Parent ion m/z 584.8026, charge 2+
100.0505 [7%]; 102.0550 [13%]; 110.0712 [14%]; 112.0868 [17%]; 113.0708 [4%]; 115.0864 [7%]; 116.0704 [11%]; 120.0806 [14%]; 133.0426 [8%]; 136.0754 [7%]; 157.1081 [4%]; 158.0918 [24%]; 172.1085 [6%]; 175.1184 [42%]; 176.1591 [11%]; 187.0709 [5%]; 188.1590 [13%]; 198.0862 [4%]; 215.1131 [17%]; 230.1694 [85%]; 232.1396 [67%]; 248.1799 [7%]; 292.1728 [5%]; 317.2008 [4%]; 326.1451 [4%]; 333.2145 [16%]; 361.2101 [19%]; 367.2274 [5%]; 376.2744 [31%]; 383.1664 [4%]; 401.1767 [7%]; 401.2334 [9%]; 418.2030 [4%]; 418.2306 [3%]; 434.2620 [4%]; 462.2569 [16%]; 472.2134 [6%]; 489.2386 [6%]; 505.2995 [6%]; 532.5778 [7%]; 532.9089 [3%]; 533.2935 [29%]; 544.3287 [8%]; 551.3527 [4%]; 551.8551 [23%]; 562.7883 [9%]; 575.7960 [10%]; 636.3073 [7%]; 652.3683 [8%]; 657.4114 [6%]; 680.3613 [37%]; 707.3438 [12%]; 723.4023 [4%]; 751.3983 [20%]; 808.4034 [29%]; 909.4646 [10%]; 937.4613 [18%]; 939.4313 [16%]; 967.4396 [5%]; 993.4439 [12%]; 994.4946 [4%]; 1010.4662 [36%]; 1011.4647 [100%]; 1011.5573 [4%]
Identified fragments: 175.1184 -> y1, 232.1396 -> y2, 418.2030 -> y4, 489.2386 -> y5, 636.3073 -> y6, 707.3438 -> y7, 361.2101 -> b1, 462.2569 -> b2, 533.2935 -> b3, 680.3613 -> b4, 751.3983 -> b5, 937.4613 -> b7, 157.1081 -> y1-H2O, 158.0918 -> y1-NH3, 215.1131 -> y2-NH3, 401.1767 -> y4-NH3, 472.2134 -> y5-NH3, 333.2145 -> a1, 434.2620 -> a2, 505.2995 -> a3, 652.3683 -> a4, 723.4023 -> a5, 909.4646 -> a7, 575.7960 -> p-H2O++, 187.0709 -> internal-GE, 102.0550 -> Imm-E, 112.0868 -> Imm-R-NH3, 120.0806 -> Imm-F, 230.1694 -> whole tag
Suggested sequence: [+229.1629]-MTAFAGEGR (high, 99%)
Theoretical neutral mass: 1167.5909 Da; Intensity explained: 55%; Backbone bonds with an ion: 7 of 8; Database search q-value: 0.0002; Species: Nematostella vectensis; Neutral mass: 1167.591 Da; Residues the ladder does not order: G6-E7

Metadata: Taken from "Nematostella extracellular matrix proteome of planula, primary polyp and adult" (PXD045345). The sample was obtained from Nematostella vectensis. Experimental condition: material: decellularized mesoglea (extracellular matrix). Proteins were proteolysed with trypsin. Recorded on Q Exactive.